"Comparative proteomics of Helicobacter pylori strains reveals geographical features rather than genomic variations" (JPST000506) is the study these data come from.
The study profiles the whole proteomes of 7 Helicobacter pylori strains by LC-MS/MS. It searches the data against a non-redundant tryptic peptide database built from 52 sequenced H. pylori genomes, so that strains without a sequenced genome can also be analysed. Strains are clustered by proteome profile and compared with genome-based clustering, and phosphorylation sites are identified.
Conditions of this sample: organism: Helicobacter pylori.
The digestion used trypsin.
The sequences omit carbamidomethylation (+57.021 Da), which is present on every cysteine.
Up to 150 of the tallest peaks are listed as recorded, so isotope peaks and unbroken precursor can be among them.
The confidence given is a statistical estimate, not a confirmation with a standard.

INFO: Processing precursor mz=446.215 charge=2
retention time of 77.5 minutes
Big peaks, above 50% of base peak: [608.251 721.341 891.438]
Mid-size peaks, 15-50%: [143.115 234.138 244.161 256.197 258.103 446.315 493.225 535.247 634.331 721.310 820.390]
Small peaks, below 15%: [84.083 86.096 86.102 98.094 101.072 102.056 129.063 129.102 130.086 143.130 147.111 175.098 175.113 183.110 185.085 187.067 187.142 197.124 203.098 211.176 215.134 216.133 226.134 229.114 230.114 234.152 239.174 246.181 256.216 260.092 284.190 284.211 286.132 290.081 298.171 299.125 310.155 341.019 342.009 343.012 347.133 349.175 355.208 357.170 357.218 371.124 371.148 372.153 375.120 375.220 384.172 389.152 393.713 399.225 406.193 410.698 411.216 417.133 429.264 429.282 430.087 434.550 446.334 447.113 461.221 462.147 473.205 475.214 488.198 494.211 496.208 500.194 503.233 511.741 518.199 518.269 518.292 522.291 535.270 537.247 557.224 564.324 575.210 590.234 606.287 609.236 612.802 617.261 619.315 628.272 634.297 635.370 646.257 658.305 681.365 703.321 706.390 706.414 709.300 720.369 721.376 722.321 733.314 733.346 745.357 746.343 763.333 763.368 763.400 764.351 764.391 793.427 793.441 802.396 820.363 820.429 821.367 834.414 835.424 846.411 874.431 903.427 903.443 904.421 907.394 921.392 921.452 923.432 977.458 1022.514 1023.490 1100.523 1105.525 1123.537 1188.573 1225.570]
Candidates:
1. AGEVCEVK | 0.99
Mods: only the fixed ones
Share of listed intensity explained: 17%
Cleavages seen: 7 of 7
Organism: Helicobacter pylori
Precursor neutral mass: 890.415 Da
Peak annotations:
634.331  y5
820.390  y7
535.247  y4
258.103  b3
763.368  y6
129.063  b2
147.111  y1
246.181  y2
130.086  y1-NH3
745.357  y6-H2O
375.220  y3
129.102  y1-H2O
746.343  y6-NH3
357.218  y3-H2O
101.072  a2
646.257  b6
357.170  b4
230.114  a3
410.698  y7^2
Further peaks fit a co-eluting peptide: ITTTSNTTYHAK, 3+, precursor 446.56. Ions: y3 355.208, y4 518.269, y5 619.315, y6 720.369, y10 1123.537